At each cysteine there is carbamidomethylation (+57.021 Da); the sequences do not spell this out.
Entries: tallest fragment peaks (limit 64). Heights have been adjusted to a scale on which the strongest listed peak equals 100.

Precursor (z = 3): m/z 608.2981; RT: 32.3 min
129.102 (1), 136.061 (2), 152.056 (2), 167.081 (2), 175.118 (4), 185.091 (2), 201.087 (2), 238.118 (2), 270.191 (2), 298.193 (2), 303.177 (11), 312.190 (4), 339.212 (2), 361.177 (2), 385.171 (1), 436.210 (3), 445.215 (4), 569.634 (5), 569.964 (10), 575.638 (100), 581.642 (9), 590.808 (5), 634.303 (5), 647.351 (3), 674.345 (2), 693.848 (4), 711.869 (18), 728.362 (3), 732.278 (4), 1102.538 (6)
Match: RLS[Phospho]QRPTTEELEQR (high)
PTMs: phosphorylation on S3
Formula: C71H124N25O29P
Monoisotopic mass: 1821.8734 Da
Cleavages seen: 6 of 13
From protein: Phosphatase and actin regulator 2 (PHACTR2, O75167)
Protein positions: 520-533
Species: Homo sapiens
Measured neutral mass: 1821.872 Da
Order not fixed by the main ion series: R1-L2, Q4-R5, P6-E9, E10-E12
Assignments: 175.118 = y1; 303.177 = y2; 674.345 = y5; 1102.538 = y9; 693.848 = y11++; 270.191 = b2; 361.177 = b5++; 728.362 = y12-H3PO4++; 339.212 = b3-H3PO4; 312.190 = b5-H3PO4++; 590.808 = b10-H3PO4++; 647.351 = b11-H3PO4++; 711.869 = b12-H3PO4++; 575.638 = p-H3PO4+++

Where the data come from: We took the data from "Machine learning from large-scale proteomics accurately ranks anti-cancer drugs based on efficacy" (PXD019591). Biological source: Homo sapiens. Recorded for this sample: material: cancer cell line. Digestion protease: trypsin. MS used: Q Exactive Plus.